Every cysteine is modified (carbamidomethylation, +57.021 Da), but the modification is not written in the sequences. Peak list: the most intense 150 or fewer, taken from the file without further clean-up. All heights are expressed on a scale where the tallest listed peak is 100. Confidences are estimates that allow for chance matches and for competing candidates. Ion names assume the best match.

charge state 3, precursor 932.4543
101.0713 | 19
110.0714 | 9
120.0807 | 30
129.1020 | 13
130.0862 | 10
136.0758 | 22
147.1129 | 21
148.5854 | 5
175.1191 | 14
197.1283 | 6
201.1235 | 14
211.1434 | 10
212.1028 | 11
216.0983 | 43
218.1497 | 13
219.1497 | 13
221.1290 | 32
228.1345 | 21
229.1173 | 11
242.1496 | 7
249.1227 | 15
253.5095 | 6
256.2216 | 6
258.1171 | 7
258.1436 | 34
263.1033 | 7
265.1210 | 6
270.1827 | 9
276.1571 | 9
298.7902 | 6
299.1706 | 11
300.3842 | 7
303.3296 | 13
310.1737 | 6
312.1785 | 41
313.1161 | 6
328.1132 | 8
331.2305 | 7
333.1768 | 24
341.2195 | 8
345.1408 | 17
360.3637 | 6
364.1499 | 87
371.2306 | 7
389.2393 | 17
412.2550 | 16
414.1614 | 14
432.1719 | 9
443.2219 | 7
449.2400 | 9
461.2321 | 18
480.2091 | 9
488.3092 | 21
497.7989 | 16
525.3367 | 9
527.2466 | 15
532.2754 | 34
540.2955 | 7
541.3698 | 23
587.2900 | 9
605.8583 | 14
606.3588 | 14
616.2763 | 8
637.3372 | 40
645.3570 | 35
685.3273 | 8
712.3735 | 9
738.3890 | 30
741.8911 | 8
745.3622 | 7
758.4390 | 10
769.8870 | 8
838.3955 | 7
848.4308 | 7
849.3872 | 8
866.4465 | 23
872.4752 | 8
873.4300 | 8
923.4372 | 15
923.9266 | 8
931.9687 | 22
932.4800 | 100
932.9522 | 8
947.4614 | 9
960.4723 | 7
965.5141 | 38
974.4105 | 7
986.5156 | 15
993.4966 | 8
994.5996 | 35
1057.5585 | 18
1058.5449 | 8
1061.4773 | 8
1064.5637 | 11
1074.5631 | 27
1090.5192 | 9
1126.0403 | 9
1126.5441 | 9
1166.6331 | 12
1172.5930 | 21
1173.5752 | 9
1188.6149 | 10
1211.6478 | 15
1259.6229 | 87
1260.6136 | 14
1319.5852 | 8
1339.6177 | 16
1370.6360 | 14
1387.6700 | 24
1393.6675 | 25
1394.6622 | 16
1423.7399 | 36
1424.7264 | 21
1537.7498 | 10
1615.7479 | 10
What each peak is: y1 +R at 175.1191, y2 +H at 312.1785, y4 +LD at 540.2955, y5 +P at 637.3372, y6 +T at 738.3890, y7 +Q at 866.4465, y8 +V at 965.5141, y9 +V at 1064.5637, y10 +F at 1211.6478, y12 +PD at 1423.7399, y12^2+ at 712.3735, y13 +N at 1537.7498, y18^2+ at 1090.5192, y19^2+ +A at 1126.0403, b2 +TN at 216.0983, b3 +E at 345.1408, b4 +S at 432.1719, y5-H2O^2+ at 310.1737, y7-H2O at 848.4308, y20-H2O^2+ at 1173.5752, b3-NH3 at 328.1132, b4-H2O at 414.1614, b5-H2O at 527.2466, b7-H2O at 685.3273, int SYQT at 480.2091, Imm-Q at 101.0713, Imm-H at 110.0714, Imm-F at 120.0807, Imm-Y at 136.0758, y19^2+ iso1 at 1126.5441
Leading candidate: TNESIASYQTYNPDFVVQTPLDHR
ID confidence: high, 90%
PTMs: none | Elemental formula: C123H183N33O42 | Monoisotopic mass: 2794.3198 Da | Precursor error: +7.6 ppm
Likely also present: TFDLQSDANNILAQGEK, 2+, precursor 932.46. Ions: y1 at 147.1129, b2 at 249.1227, y2 at 276.1571, y3 at 333.1768, b3 at 364.1499, y4 at 461.2321, y5 at 532.2754, y6 at 645.3570, y7 at 758.4390, y10 at 1057.5585, y11 at 1172.5930, y12 at 1259.6229, y13 at 1387.6700

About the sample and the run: Enzymatic digestion was performed using trypsin. The method of fragmentation was HCD.